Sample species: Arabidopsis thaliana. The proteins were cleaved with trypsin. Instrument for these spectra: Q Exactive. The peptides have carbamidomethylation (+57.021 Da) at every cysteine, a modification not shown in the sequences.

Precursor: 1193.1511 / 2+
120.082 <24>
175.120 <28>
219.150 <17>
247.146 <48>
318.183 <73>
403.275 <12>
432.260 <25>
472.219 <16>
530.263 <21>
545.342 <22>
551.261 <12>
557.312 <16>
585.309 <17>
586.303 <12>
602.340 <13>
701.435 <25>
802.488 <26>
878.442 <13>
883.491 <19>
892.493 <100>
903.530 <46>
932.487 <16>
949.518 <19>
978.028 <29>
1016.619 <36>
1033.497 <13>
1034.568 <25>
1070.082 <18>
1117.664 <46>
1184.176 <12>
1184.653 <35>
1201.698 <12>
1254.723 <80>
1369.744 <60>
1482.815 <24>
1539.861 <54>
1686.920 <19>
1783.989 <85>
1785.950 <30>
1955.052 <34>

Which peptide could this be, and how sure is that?
1. VFAIGNPFGLDHTLTTGVISGLR | near certain, 99%

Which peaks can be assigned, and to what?
y17²⁺: 892.493
y17: 1783.989
y12: 1254.723
b3: 318.183
y13: 1369.744
y15: 1539.861
b2: 247.146
y9: 903.530
y11: 1117.664
y10: 1016.619
precursor-NH3²⁺: 1184.653
y19: 1955.052
y19²⁺: 978.028
y1: 175.120
y8: 802.488
y20²⁺: 1034.568
y4: 432.260
y7: 701.435
imm. F: 120.082
y5: 545.342
int(PFGLD): 530.263
y18²⁺: 949.518
y17-H2O²⁺: 883.491
y16: 1686.920
y21²⁺: 1070.082
a2: 219.150
b6-NH3: 585.309
b6: 602.340

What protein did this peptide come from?
Protease Do-like 1, chloroplastic (DEGP1, O22609), residues 233 to 255; it is shared, with other genes numbering 1.

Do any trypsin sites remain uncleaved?
No.